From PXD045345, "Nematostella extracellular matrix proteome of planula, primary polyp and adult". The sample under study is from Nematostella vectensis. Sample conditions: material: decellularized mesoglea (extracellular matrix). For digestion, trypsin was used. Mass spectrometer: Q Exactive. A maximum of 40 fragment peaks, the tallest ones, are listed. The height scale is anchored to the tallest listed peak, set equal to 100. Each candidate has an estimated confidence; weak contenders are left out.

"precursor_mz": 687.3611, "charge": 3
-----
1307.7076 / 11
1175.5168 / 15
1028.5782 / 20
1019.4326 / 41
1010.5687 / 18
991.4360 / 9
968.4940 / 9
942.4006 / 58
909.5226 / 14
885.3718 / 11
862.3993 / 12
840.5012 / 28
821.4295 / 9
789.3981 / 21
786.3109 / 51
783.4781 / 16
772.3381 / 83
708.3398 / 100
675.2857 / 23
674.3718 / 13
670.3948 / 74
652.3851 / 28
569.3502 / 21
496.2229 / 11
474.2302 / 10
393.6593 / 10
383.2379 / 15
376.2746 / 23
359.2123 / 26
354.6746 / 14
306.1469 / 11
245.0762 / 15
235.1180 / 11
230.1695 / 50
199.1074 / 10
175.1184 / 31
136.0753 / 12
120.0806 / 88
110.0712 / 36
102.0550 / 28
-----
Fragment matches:
708.3398: y6-CH4SO+
120.0806: immonium F
772.3381: y6+
670.3948: b4+
230.1695: whole tag
110.0712: immonium H
175.1184: y1+
102.0550: immonium E
840.5012: b6+
652.3851: b4-H2O+
359.2123: b1+
675.2857: y5+
569.3502: b3+
1028.5782: b8+
1010.5687: b8-H2O+
783.4781: b5+
909.5226: b7-H2O+
235.1180: internal-PH
474.2302: y4-CH4SO+
968.4940: y8-CH4SO+
821.4295: y7-CH4SO+
Best hit: [TMT6plex]-EPLTIGSTFIPHDM[Oxidation]TR
Match probability: 99%
Modifications: a TMT 6/10/11-plex tag on the N-terminus and oxidation on M14; Precursor mass error: +0.2 ppm; Share of listed intensity explained: 67%; From protein: MACPF domain-containing protein (NEMVEDRAFT_v1g196264, A7RF42); Measured neutral mass: 2059.061 Da; Residues whose order the peaks leave open: P2-L3, S7-T8, F9-I10, H12-T15